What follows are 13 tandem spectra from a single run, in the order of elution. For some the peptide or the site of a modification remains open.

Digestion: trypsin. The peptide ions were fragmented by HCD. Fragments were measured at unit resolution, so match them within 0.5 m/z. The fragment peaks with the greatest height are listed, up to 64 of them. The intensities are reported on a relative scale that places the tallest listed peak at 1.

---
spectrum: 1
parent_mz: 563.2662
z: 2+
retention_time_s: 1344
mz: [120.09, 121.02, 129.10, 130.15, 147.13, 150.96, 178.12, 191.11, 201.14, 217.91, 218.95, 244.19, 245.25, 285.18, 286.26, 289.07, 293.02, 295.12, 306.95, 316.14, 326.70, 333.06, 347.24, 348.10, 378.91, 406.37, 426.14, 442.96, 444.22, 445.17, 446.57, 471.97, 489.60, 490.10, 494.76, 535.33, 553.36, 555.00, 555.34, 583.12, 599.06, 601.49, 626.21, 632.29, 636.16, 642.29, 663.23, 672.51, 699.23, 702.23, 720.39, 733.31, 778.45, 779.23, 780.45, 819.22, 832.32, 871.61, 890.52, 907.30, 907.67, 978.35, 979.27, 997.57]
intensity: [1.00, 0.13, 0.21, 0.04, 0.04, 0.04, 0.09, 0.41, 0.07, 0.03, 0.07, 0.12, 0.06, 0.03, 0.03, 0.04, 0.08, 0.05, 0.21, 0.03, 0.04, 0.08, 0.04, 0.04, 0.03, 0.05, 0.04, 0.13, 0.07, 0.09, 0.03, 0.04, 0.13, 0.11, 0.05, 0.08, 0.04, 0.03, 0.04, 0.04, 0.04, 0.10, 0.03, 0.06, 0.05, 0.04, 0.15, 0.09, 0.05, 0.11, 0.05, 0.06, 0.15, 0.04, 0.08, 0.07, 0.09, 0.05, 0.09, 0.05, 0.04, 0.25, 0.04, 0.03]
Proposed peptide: FAEDKEVC[Carbamidomethyl]K
Est. probability: 0.99
Elemental formula: C48H76N12O17S
Observed mass: 1124.518 Da
Peak assignments: y1 +K 147.13, y2 +C[Carbamidomethyl] 306.95, y5 +KEV 663.23, y6 +D 778.45, y7 +E 907.30, y8 +A 978.35, y8 2+ 489.60, b2 +FA 218.95, b3 +E 348.10, b6 +DKE 720.39, b7 +V 819.22, y1-H2O 129.10, y2-H2O 289.07, b2-H2O 201.14, b6-H2O 702.23, a2 191.11, b4-H2O or y7-H2O 2+ 445.17

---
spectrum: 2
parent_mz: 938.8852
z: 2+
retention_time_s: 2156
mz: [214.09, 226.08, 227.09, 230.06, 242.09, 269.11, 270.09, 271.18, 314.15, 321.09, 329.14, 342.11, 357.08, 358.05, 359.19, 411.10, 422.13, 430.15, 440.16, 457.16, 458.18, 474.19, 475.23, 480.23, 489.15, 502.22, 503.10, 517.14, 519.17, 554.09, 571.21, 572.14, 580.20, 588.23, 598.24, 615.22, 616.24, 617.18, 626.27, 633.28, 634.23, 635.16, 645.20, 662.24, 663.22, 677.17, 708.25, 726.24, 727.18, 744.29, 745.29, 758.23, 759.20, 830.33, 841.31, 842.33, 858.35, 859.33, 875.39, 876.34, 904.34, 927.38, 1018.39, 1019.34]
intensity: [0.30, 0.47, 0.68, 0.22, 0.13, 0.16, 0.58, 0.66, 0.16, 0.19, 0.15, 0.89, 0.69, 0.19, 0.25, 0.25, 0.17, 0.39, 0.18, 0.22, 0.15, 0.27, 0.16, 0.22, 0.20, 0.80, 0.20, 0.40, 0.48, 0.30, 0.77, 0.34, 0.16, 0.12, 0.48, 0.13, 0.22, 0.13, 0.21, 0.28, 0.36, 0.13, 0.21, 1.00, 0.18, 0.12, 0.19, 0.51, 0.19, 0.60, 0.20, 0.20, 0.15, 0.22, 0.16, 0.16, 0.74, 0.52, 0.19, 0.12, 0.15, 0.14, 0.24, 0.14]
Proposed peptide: [Carbamidomethyl]-VGGAC[Carbamidomethyl]C[Carbamidomethyl]PVC[Carbamidomethyl]PGDSTGTQP
Est. probability: 0.75
Observed mass: 1875.756 Da
Peak assignments: y9 859.33, b2 +[Carbamidomethyl]-VG 214.09, b3 +G 271.18, b4 +A 342.11, b5 +C[Carbamidomethyl] 502.22, b6 +C[Carbamidomethyl] 662.24, b8 +PV 858.35, b9 +C[Carbamidomethyl] 1018.39, y2-H2O 226.08, a4 314.15, a5 474.19, a6 634.23, a8 830.33, y9-H2O or b8-NH3 841.31, b5 iso1 503.10, b6 iso1 663.22

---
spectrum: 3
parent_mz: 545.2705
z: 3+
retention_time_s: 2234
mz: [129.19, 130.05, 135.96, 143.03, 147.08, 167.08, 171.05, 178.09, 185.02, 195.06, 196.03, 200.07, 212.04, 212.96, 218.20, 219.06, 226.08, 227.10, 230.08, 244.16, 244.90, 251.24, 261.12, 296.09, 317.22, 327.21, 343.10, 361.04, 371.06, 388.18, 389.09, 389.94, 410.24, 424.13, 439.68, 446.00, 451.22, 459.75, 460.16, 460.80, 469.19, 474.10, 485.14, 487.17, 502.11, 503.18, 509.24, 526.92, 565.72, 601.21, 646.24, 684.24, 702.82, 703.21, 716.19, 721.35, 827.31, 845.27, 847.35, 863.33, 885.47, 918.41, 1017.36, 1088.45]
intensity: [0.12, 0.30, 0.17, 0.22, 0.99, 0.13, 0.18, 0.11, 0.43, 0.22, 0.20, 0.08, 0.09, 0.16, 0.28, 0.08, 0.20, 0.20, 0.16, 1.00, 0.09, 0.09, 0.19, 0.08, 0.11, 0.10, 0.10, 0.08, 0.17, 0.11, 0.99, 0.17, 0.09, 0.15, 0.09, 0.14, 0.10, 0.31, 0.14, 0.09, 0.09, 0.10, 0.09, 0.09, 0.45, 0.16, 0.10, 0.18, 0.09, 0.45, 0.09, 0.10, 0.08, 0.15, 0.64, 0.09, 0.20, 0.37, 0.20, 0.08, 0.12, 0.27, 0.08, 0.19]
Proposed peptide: DNPQTH[Carbamidomethyl]YYAVAVAK
Est. probability: 0.70
Observed mass: 1632.790 Da
Peak assignments: y1 +K 147.08, y2 +A 218.20, y3 +V 317.22, y4 +A 388.18, y5 +V 487.17, y5 2+ 244.16, y7 +YA 721.35, y12 2+ 703.21, b2 +DN 230.08, b3 +P 327.21, y1-H2O 129.19, y1-NH3 130.05, y2-H2O 200.07, b2-H2O 212.04, b2-NH3 212.96, y12 3+ or y5-H2O 469.19, Imm-Y 135.96

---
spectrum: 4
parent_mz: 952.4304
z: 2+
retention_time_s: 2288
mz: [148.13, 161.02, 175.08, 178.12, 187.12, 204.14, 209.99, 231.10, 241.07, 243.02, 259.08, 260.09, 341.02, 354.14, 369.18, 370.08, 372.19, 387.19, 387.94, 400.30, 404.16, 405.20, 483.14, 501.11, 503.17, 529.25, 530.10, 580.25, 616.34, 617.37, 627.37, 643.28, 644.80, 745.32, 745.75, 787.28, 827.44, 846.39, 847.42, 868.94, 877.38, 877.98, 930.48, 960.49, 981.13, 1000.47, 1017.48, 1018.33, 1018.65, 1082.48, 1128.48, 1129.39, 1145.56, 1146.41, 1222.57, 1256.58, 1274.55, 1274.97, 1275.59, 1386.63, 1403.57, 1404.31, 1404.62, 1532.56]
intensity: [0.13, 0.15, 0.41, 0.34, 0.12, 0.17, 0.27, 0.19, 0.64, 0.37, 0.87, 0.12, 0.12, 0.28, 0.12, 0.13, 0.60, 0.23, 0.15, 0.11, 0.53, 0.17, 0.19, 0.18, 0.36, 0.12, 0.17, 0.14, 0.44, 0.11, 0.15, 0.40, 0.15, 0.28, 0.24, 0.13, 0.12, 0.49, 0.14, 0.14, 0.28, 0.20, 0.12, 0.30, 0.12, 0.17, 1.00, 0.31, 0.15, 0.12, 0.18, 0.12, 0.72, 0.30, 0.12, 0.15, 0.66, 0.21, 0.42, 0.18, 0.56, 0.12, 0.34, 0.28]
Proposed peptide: EELEEEQGNTELVNDR
Est. probability: 0.99
Elemental formula: C76H122N22O35
Observed mass: 1902.846 Da
Peak assignments: y1 +R 175.08, y3 +ND 404.16, y4 +V 503.17, y5 +L 616.34, y6 +E 745.32, y7 +T 846.39, y8 +N 960.49, y9 +G 1017.48, y10 +Q 1145.56, y11 +E 1274.55, y12 +E 1403.57, y13 +E 1532.56, b2 +EE 259.08, b3 +L 372.19, b4 +E 501.11, y3-NH3 387.19, y9-NH3 1000.47, y10-NH3 1128.48, y11-H2O 1256.58, y12-NH3 1386.63, b2-H2O 241.07, b3-H2O 354.14, b4-H2O 483.14, a2 231.10, y3 iso1 405.20, y5 iso1 617.37, y7 iso1 847.42, y9 iso1 1018.33, y10-NH3 iso1 1129.39, y10 iso1 1146.41

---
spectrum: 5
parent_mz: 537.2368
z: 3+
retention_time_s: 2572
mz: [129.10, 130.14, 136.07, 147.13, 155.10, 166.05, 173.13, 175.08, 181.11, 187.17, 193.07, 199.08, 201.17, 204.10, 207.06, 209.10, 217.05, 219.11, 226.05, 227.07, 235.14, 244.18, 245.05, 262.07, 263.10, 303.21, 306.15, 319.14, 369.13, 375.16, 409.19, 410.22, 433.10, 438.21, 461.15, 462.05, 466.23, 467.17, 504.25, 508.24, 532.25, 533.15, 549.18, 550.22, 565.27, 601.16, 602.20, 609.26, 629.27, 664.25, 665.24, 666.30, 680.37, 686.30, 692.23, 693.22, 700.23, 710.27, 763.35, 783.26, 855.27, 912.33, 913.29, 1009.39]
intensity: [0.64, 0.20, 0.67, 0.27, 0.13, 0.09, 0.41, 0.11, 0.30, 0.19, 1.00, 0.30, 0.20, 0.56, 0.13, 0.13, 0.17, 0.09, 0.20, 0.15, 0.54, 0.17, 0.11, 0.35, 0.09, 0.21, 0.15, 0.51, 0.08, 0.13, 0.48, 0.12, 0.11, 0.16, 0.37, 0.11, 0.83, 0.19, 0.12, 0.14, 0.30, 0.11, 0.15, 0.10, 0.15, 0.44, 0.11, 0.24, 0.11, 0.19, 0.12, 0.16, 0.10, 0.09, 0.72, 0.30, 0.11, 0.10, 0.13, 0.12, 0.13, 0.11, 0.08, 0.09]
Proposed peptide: EDPHAC[Carbamidomethyl]YATVFD[Carbamidomethyl]K
Est. probability: 0.40
Observed mass: 1608.689 Da
Peak assignments: y1 +K 147.13, y2 +D[Carbamidomethyl] 319.14, y3 +F 466.23, y4 +V 565.27, y5 +T 666.30, y6 2+ +A 369.13, b6 710.27, y1-H2O 129.10, b4-H2O 461.15, b5-H2O 532.25, a2 217.05, Imm-Y 136.07, b4-H2O iso1 462.05, y3 iso1 467.17, b5-H2O iso1 533.15

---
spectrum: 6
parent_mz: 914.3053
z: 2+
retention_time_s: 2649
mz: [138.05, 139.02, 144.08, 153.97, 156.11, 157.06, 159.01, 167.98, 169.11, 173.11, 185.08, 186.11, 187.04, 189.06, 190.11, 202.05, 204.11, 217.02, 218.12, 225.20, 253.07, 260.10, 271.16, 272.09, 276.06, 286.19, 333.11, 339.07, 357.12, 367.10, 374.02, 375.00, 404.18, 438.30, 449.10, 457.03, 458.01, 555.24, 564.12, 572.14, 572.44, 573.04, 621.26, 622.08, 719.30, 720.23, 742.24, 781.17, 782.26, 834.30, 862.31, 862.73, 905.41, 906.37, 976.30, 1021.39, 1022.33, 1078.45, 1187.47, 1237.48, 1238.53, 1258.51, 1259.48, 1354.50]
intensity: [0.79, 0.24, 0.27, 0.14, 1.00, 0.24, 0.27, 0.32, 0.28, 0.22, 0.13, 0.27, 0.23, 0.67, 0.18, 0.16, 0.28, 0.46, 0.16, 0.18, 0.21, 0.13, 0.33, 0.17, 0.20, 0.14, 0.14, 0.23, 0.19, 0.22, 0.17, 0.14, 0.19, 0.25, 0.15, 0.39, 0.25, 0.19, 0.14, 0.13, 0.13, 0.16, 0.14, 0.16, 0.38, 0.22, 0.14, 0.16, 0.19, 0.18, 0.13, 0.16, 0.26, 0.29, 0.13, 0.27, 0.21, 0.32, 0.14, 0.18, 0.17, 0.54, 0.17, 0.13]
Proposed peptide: SEDGSDC[Carbamidomethyl]GDADFDWDH
Est. probability: 0.99
Elemental formula: C73H94N20O34S
Observed mass: 1826.596 Da
Peak assignments: y1 +H 156.11, y2 +D 271.16, y3 +W 457.03, y4 +D 572.14, y5 +F 719.30, y6 +D 834.30, y7 +A 905.41, y10 +C[Carbamidomethyl]GD 1237.48, b2 +SE 217.02, y1-H2O 138.05, y2-H2O 253.07, b10-H2O 976.30, a2 189.06, Imm-W 159.01, y5 iso1 720.23, y10 iso1 1238.53

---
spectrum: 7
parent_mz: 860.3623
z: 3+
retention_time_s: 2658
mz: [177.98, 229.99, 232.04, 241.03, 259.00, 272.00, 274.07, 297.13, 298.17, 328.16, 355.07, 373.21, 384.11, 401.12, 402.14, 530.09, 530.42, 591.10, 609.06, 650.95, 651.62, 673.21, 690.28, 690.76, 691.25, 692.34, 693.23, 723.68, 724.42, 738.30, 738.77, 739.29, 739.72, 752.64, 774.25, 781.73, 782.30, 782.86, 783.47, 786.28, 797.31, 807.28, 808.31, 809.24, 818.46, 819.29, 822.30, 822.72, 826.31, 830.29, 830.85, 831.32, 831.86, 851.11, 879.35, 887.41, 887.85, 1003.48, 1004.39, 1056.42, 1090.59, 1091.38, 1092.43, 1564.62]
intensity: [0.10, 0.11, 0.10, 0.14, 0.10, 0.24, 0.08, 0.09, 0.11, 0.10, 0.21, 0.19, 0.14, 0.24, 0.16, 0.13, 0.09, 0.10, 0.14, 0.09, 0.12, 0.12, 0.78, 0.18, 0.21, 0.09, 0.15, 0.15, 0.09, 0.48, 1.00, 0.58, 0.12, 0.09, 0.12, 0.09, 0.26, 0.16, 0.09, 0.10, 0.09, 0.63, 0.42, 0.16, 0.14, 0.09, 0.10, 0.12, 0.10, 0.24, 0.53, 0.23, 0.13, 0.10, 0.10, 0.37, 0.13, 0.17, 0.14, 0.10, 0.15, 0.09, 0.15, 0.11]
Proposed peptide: C[Pyro-carbamidomethyl]QEENYLPSPC[Carbamidomethyl]QSGQKPC[Carbamidomethyl]GSGGR
Est. probability: 0.75
Observed mass: 2578.065 Da
Peak assignments: y2 +GR 232.04, y6 2+ 297.13, y7 +P 690.28, y8 +K 818.46, y10 +GQ 1003.48, y14 2+ 738.77, y15 2+ +S 782.30, y16 2+ +P 830.85, y17 2+ +L 887.41, b2 +C[Pyro-carbamidomethyl]Q 272.00, b3 +E 401.12, b4 +E 530.09, b6 +NY 807.28, b3-NH3 384.11, a3 373.21, b6 iso1 808.31, y8 iso1 819.29

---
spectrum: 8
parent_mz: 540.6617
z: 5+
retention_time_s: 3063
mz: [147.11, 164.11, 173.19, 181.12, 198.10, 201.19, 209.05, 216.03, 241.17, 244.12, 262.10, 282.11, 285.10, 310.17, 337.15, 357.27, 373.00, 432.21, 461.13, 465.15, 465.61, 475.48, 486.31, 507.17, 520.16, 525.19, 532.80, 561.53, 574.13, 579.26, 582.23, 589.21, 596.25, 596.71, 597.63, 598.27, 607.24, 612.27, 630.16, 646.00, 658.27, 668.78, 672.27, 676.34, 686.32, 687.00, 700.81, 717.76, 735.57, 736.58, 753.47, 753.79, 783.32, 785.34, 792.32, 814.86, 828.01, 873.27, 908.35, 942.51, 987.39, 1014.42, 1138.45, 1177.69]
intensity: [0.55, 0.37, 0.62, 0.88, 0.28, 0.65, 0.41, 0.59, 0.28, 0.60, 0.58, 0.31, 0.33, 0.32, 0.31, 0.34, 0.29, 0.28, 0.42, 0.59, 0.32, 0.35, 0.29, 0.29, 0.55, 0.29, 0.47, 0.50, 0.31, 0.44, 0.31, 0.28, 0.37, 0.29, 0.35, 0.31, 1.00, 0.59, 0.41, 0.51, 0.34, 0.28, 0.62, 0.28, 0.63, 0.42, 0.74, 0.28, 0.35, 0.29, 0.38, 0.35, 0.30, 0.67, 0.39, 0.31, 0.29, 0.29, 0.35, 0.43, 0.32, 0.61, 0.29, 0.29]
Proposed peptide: unassigned
Observed mass: 2698.272 Da

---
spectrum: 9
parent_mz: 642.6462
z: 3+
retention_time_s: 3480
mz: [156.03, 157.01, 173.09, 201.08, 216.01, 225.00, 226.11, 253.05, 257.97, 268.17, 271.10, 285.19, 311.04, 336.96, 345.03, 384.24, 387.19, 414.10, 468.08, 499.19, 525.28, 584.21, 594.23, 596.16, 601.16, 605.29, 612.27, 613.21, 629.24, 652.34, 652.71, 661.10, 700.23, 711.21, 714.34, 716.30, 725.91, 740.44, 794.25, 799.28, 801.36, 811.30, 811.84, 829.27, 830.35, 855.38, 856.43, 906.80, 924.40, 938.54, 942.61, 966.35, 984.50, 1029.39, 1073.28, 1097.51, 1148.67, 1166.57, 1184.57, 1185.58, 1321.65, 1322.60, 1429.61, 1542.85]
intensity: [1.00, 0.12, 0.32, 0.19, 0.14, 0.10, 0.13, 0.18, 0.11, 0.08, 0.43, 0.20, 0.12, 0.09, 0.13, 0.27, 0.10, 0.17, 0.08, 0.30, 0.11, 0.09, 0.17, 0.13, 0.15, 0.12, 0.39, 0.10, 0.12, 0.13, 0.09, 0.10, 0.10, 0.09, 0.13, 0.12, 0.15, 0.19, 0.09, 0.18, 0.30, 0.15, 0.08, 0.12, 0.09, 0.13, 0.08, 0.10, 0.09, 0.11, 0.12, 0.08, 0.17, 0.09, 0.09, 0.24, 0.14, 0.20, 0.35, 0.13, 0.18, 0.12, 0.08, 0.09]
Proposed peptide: LSQEFHSLEDKLDLDH
Est. probability: 0.99
Elemental formula: C84H128N22O30
Observed mass: 1924.917 Da
Peak assignments: y1 +H 156.03, y2 +D 271.10, y3 +L 384.24, y4 +D 499.19, y5 +L 612.27, y6 +K 740.44, y7 +D 855.38, y8 +E 984.50, y9 +L 1097.51, y10 +S 1184.57, y11 +H 1321.65, y13 2+ +EF 799.28, y15 2+ +SQ 906.80, b2 +LS 201.08, b5 +QEF 605.29, b7 +HS 829.27, b13 1542.85, y2-H2O 253.05, y10-H2O 1166.57, y11-H2O 2+ 652.34, y12-H2O 2+ 725.91, b7-H2O 811.30, b8-H2O 924.40, a2 173.09, a7 801.36, y5-H2O or b10 2+ 594.23, b12 2+ or a6 714.34, y5 iso1 613.21, y7 iso1 856.43, y10 iso1 1185.58, y11 iso1 1322.60

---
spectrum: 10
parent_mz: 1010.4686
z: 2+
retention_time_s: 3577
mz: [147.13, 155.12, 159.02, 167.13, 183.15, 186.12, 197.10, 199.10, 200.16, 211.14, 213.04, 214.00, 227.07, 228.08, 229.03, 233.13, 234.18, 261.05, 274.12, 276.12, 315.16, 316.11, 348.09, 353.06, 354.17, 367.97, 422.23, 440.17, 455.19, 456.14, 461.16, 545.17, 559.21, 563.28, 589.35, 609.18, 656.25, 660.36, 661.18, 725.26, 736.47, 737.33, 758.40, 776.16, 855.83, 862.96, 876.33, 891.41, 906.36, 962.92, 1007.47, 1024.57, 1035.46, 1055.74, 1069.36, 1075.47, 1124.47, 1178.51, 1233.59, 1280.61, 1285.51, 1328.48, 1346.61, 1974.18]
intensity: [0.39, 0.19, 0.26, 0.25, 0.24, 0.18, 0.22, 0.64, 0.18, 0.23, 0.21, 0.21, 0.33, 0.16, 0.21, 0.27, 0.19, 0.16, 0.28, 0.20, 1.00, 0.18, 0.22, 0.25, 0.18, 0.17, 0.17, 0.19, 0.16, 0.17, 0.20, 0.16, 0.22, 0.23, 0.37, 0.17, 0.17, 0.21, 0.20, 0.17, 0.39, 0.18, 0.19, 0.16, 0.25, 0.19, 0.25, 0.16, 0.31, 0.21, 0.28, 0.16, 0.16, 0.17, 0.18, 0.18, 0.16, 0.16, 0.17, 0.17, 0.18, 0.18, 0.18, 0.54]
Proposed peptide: YNPGSESTDYGIFQINSK
Est. probability: 0.90
Elemental formula: C89H130N22O32
Observed mass: 2018.923 Da
Peak assignments: y1 +K 147.13, y3 +NS 348.09, y4 +I 461.16, y5 +Q 589.35, y6 +F 736.47, y8 +GI 906.36, y9 +Y 1069.36, y11 +TD 1285.51, b2-NH3 261.05, y6 iso1 737.33

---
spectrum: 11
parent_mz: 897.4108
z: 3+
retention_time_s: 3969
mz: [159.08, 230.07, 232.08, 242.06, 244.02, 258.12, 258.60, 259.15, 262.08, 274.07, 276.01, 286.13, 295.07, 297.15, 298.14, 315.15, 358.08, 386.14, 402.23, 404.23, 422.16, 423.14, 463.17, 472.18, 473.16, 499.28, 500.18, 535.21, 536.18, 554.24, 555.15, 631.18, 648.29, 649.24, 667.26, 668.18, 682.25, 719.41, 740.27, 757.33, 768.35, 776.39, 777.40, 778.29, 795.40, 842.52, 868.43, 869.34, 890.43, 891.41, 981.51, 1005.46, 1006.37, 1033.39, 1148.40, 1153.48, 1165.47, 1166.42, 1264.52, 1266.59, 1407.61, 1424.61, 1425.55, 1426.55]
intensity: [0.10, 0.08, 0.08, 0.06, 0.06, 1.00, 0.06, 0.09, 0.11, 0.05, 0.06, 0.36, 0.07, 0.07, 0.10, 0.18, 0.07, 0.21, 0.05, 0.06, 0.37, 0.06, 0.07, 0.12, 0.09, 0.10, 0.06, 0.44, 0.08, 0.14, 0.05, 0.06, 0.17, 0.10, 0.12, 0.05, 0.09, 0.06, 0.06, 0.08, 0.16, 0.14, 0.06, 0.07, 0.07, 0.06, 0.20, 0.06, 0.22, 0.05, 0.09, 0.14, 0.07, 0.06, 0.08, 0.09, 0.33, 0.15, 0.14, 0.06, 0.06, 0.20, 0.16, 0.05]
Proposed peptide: [Carbamidomethyl]-DIWKPAPC[Carbamidomethyl]QIC[Carbamidomethyl]VC[Carbamidomethyl]DNGAILC[Carbamidomethyl]DK
Est. probability: 0.45
Other contenders: D[Carbamidomethyl]IWKPAPC[Carbamidomethyl]QIC[Carbamidomethyl]VC[Carbamidomethyl]DNGAILC[Carbamidomethyl]DK, probability 0.25
The peaks do not settle the modification site.
Observed mass: 2689.211 Da
Peak assignments (first sequence): y2 +DK 262.08, y3 +C[Carbamidomethyl] 422.16, y4 +L 535.21, y5 +I 648.29, y6 +A 719.41, y7 +G 776.39, y8 +N 890.43, y9 +D 1005.46, y10 +C[Carbamidomethyl] 1165.47, y11 +V 1264.52, y12 +C[Carbamidomethyl] 1424.61, b2 +[Carbamidomethyl]-DI 286.13, b3 +W 472.18, b6 +KPA 768.35, b9 +PC[Carbamidomethyl]Q 1153.48, b10 +I 1266.59, y2-H2O 244.02, y3-H2O 404.23, y10-NH3 1148.40, y12-NH3 1407.61, a2 258.12, Imm-W 159.08, y3 iso1 423.14, y4 iso1 536.18, y5 iso1 649.24, y7 iso1 777.40, y8 iso1 891.41, y9 iso1 1006.37, y10 iso1 1166.42, y12 iso1 1425.55

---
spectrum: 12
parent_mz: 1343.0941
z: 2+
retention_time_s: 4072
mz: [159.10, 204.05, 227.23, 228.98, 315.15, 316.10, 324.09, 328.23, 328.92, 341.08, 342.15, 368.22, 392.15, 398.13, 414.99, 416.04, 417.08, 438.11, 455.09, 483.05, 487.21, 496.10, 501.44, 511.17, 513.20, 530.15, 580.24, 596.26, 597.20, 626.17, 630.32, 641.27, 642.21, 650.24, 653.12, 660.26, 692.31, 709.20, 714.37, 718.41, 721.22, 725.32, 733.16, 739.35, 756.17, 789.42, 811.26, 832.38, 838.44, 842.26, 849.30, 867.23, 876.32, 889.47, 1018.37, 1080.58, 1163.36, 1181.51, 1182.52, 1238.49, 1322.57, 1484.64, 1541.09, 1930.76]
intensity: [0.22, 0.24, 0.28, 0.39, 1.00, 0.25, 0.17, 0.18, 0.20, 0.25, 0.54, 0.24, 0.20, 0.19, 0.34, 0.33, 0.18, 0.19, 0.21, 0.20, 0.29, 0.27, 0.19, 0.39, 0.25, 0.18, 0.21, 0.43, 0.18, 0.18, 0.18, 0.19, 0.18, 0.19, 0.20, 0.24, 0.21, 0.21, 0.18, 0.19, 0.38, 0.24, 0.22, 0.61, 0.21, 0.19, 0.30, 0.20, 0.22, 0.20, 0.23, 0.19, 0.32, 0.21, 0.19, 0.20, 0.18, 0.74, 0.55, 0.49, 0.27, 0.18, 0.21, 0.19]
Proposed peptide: LLNNWDVC[Carbamidomethyl]ADM[Oxidation]VGTFTD[Carbamidomethyl]TEDPAK
Est. probability: 0.50
Other contenders: LLNNWDVC[Carbamidomethyl]ADM[Oxidation]VGTFTDTED[Carbamidomethyl]PAK, probability 0.20
The peaks do not settle the modification site.
Observed mass: 2684.174 Da
Peak assignments (first sequence): y3 +PAK 315.15, y6 +TED 660.26, y7 +D[Carbamidomethyl] 832.38, y9 +FT 1080.58, y10 +T 1181.51, y11 +G 1238.49, y13 +M[Oxidation]V 1484.64, b2 +LL 227.23, b3 +N 341.08, b4 +N 455.09, b5 +W 641.27, b3-NH3 324.09, b4-NH3 438.11, b6-NH3 739.35, b7-NH3 838.44, Imm-W 159.10, y10 iso1 1182.52

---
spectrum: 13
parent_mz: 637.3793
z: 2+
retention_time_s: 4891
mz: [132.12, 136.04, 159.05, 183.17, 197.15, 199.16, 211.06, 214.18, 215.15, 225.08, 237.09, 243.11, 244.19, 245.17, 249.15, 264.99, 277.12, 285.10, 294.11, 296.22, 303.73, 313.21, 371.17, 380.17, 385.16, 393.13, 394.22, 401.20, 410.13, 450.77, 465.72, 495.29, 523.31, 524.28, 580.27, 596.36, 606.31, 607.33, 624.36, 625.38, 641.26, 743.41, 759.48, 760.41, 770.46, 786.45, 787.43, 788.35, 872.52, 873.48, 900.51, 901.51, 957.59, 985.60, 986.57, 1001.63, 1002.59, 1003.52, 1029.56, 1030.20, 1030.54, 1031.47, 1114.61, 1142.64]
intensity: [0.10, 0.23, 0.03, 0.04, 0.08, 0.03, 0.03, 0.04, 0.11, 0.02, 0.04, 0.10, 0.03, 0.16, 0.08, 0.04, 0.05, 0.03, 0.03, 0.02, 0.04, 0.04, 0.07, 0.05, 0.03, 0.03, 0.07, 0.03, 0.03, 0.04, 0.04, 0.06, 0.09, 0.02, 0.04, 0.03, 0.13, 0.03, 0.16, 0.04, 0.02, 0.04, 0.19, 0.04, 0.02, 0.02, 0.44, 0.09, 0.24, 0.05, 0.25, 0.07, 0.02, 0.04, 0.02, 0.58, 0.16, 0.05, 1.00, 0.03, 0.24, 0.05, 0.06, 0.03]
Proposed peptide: GRVPITYLELL
Est. probability: 0.99
Elemental formula: C60H100N14O16
Observed mass: 1272.744 Da
Peak assignments: y1 +L 132.12, y2 +L 245.17, b2 +GR 214.18, b3 +V 313.21, b4 +P 410.13, b5 +I 523.31, b6 +T 624.36, b7 +Y 787.43, b8 +L 900.51, b9 +E 1029.56, b10 +L 1142.64, b2-NH3 197.15, b3-NH3 296.22, b4-NH3 393.13, b6-H2O 606.31, b7-NH3 770.46, a3 285.10, a5 495.29, a6 596.36, a7 759.48, a8 872.52, a10 1114.61, Imm-Y 136.04, b5 iso1 524.28, b6 iso1 625.38, b7 iso1 788.35, b8 iso1 901.51